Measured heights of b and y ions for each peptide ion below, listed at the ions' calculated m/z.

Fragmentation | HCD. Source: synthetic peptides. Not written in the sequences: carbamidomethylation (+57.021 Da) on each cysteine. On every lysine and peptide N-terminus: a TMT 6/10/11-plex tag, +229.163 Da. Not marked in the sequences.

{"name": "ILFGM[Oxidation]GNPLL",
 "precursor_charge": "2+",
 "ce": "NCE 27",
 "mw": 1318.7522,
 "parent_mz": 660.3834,
 "peaks": [[245.186, 50, "y2"], [342.239, 679, "y3"], [456.338, 100, "b2"], [603.407, 140, "b3"], [660.428, 599, "b4"], [717.360, 10, "y7"], [807.464, 90, "b5"], [864.485, 50, "b6"], [978.528, 999, "b7"]]}

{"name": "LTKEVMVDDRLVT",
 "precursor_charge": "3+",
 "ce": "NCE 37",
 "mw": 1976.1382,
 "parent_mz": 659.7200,
 "peaks": [[120.066, 40, "y1"], [219.134, 40, "y2"], [343.254, 170, "b1"], [401.284, 100, "b3^2"], [444.302, 70, "b2"], [465.805, 430, "b4^2"], [488.319, 350, "y4"], [515.339, 380, "b5^2"], [580.859, 370, "b6^2"], [603.346, 789, "y5"], [630.393, 240, "b7^2"], [687.907, 999, "b8^2"], [718.373, 40, "y6"], [745.420, 340, "b9^2"], [767.429, 40, "y11^2"], [817.441, 60, "y7"], [817.953, 130, "y12^2"], [880.013, 70, "b11^2"], [930.602, 10, "b4"], [948.482, 90, "y8"], [1047.550, 60, "y9"], [1176.593, 20, "y10"]]}

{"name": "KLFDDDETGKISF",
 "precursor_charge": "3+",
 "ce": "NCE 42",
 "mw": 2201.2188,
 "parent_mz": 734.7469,
 "peaks": [[166.086, 280, "y1"], [253.118, 140, "y2"], [294.218, 739, "b1^2"], [350.760, 390, "b2^2"], [424.294, 250, "b3^2"], [481.807, 939, "b4^2"], [539.321, 749, "b5^2"], [587.428, 729, "b1"], [596.834, 999, "b6^2"], [661.356, 190, "b7^2"], [700.512, 110, "b2"], [711.879, 110, "b8^2"], [723.460, 80, "y4"], [740.390, 100, "b9^2"], [780.482, 230, "y5"], [847.581, 40, "b3"], [881.529, 130, "y6"], [962.608, 180, "b4"], [1010.572, 90, "y7"], [1077.635, 110, "b5"], [1125.599, 70, "y8"], [1192.661, 170, "b6"], [1240.626, 70, "y9"], [1321.704, 80, "b7"], [1479.773, 60, "b9"], [1502.721, 40, "y11"]]}

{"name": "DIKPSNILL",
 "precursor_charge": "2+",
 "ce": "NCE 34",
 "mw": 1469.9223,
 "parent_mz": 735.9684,
 "peaks": [[245.186, 30, "y2"], [345.197, 150, "b1"], [456.800, 20, "b4^2"], [458.281, 50, "b2"], [500.316, 60, "b5^2"], [557.337, 999, "b6^2"], [613.879, 699, "b7^2"], [670.421, 390, "b8^2"], [815.539, 50, "b3"], [1013.656, 20, "y7"], [1113.667, 20, "b6"], [1126.740, 20, "y8"]]}

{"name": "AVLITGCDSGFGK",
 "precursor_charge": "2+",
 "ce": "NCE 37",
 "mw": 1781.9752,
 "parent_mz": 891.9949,
 "peaks": [[301.207, 759, "b1"], [376.276, 210, "y1"], [400.276, 969, "b2"], [433.297, 300, "y2"], [513.360, 999, "b3"], [580.366, 120, "y3"], [626.444, 390, "b4"], [637.387, 170, "y4"], [724.419, 460, "y5"], [727.492, 140, "b5"], [784.513, 40, "b6"], [839.446, 110, "y6"], [944.544, 30, "b7"], [999.477, 80, "y7"], [1056.498, 240, "y8"], [1059.571, 120, "b8"], [1146.603, 20, "b9"], [1157.546, 340, "y9"], [1203.624, 40, "b10"], [1270.630, 150, "y10"], [1350.693, 20, "b11"], [1383.714, 110, "y11"], [1407.714, 20, "b12"], [1482.782, 50, "y12"]]}

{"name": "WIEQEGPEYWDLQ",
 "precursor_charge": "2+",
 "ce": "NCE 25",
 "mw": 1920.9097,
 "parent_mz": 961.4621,
 "peaks": [[147.076, 829, "y1"], [260.160, 729, "y2"], [375.187, 190, "y3"], [416.250, 90, "b1"], [529.334, 230, "b2"], [561.267, 270, "y4"], [658.376, 300, "b3"], [724.330, 70, "y5"], [786.435, 380, "b4"], [915.477, 869, "b5"], [950.425, 70, "y7"], [972.499, 799, "b6"], [1007.447, 80, "y8"], [1198.594, 999, "b8"], [1264.548, 20, "y10"], [1361.657, 809, "b9"], [1547.737, 230, "b10"], [1662.764, 330, "b11"], [1775.848, 50, "b12"]]}